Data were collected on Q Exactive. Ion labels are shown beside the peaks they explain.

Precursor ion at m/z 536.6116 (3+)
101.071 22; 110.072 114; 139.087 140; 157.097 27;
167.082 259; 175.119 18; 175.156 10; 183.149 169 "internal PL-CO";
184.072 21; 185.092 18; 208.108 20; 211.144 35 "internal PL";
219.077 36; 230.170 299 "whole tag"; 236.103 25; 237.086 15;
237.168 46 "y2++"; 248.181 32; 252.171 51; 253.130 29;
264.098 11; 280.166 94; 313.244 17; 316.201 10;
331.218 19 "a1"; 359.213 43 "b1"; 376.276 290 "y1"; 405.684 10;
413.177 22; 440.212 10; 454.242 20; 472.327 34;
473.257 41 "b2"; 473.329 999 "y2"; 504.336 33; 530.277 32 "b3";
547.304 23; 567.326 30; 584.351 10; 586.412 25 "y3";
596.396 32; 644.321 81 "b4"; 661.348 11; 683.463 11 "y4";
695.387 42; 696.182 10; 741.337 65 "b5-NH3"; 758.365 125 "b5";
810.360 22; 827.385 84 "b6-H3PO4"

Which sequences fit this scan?
[TMT6plex]-ENGNNS[Phospho]PLPK[TMT6plex]
Estimated probability: 99%

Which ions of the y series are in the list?
y1, y2, y3 and y4.

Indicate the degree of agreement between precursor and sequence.
Referenced to the computed m/z of 536.6113, the error is +0.5 ppm.

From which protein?
Protein FAM117B (FAM117B, Q6P1L5), residues 444 to 453.